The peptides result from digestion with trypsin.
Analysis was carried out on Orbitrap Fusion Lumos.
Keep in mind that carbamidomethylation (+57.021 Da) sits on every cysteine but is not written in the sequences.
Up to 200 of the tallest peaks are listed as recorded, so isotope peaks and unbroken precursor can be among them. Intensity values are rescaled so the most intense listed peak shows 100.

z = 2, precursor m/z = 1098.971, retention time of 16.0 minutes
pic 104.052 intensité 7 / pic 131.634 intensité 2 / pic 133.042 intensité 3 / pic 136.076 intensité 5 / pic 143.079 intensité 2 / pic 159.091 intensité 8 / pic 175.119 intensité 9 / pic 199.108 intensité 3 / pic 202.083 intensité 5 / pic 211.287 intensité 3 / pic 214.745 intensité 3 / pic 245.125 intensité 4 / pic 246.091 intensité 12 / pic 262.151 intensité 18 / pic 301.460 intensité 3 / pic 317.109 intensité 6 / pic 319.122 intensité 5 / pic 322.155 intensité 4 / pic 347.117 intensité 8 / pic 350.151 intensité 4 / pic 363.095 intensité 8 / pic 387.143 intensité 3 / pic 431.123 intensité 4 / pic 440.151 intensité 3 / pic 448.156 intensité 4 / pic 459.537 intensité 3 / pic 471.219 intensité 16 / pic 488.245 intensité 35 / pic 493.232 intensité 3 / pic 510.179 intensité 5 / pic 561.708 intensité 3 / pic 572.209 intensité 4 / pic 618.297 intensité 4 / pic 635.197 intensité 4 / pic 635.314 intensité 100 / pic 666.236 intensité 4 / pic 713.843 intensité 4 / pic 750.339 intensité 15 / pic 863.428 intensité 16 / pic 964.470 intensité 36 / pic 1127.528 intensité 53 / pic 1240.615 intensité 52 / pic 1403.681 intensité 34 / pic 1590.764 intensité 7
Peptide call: MNSDCWYLYTLDFPESR [99%]
Modifications: only the fixed ones
Explained intensity: 89%
Measured neutral mass: 2195.927 Da
Ions assigned: 635.314 -> y5; 1127.528 -> y9; 1240.615 -> y10; 964.470 -> y8; 488.245 -> y4; 1403.681 -> y11; 262.151 -> y2; 471.219 -> y4-NH3; 863.428 -> y7; 750.339 -> y6; 246.091 -> b2; 175.119 -> y1; 159.091 -> Imm-W; 363.095 -> int SDC; 347.117 -> int CW; 104.052 -> Imm-M; 317.109 -> int NSD; 202.083 -> int NS; 510.179 -> int CWY; 319.122 -> int CW-CO; 136.076 -> Imm-Y; 350.151 -> int WY; 245.125 -> y2-NH3; 431.123 -> b4-NH3; 322.155 -> int WY-CO; 493.232 -> int YTLD; 133.042 -> Imm-C(cam)